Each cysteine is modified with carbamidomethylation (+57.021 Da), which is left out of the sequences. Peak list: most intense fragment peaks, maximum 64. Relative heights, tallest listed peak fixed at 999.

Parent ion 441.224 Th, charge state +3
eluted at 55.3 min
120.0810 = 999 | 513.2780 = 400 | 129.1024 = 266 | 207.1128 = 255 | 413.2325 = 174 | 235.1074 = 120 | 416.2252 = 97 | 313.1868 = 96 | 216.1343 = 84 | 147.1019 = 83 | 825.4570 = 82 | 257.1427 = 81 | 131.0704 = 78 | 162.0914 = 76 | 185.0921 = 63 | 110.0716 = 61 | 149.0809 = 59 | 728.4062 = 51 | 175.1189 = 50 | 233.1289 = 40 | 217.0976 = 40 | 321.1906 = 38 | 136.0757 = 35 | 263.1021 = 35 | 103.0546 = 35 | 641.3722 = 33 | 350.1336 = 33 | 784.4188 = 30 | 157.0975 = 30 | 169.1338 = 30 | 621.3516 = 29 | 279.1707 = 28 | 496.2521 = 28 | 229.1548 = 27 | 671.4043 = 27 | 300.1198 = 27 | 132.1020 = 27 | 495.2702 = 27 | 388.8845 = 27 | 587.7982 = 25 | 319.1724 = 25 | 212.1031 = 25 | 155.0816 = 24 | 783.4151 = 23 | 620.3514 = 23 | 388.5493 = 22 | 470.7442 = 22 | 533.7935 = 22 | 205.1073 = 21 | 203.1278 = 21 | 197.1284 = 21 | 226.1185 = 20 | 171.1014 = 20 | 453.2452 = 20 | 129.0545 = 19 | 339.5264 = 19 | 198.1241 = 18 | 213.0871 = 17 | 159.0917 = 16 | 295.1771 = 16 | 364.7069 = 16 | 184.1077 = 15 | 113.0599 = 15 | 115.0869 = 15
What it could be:
- FSFDPSKPPGSR [very strong]
Modifications: none
Calculated monoisotopic mass: 1320.6463 Da
Explained intensity: 70%
Bonds covered: 10 of 11
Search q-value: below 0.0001
Order taken from the database: G10-S11
Fragment assignments:
120.0810 = 999 imm. F | 513.2780 = 400 y5 | 129.1024 = 266 none | 207.1128 = 255 a2 | 413.2325 = 174 y8(2+) | 235.1074 = 120 b2 | 416.2252 = 97 y4 | 313.1868 = 96 internal PSK | 216.1343 = 84 internal SK | 147.1019 = 83 none | 825.4570 = 82 y8 | 257.1427 = 81 y5(2+) | 131.0704 = 78 none | 162.0914 = 76 none | 185.0921 = 63 internal PS | 110.0716 = 61 none | 149.0809 = 59 none | 728.4062 = 51 y7 | 175.1189 = 50 y1 | 233.1289 = 40 none | 217.0976 = 40 b2-H2O | 321.1906 = 38 y6(2+) | 136.0757 = 35 none | 263.1021 = 35 internal FD | 103.0546 = 35 none | 641.3722 = 33 y6 | 350.1336 = 33 internal SFD | 784.4188 = 30 none | 157.0975 = 30 internal PS-CO | 169.1338 = 30 none | 621.3516 = 29 none | 279.1707 = 28 none | 496.2521 = 28 y5-NH3 | 229.1548 = 27 none | 671.4043 = 27 none | 300.1198 = 27 internal DPS | 132.1020 = 27 none | 495.2702 = 27 y5-H2O | 388.8845 = 27 none | 587.7982 = 25 y11(2+) | 319.1724 = 25 y3 | 212.1031 = 25 none | 155.0816 = 24 internal PG | 783.4151 = 23 none | 620.3514 = 23 none | 388.5493 = 22 none | 470.7442 = 22 y9(2+) | 533.7935 = 22 none | 205.1073 = 21 none | 203.1278 = 21 none | 197.1284 = 21 none | 226.1185 = 20 none | 171.1014 = 20 none | 453.2452 = 20 none | 129.0545 = 19 none | 339.5264 = 19 none | 198.1241 = 18 internal SK-H2O | 213.0871 = 17 internal DP | 159.0917 = 16 none | 295.1771 = 16 internal PSK-H2O | 364.7069 = 16 y7(2+) | 184.1077 = 15 none | 113.0599 = 15 none | 115.0869 = 15 none

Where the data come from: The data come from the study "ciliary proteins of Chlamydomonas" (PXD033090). Organism(s): Chlamydomonas reinhardtii. The peptides result from digestion with trypsin. Instrument: Q Exactive HF (fragmentation by HCD).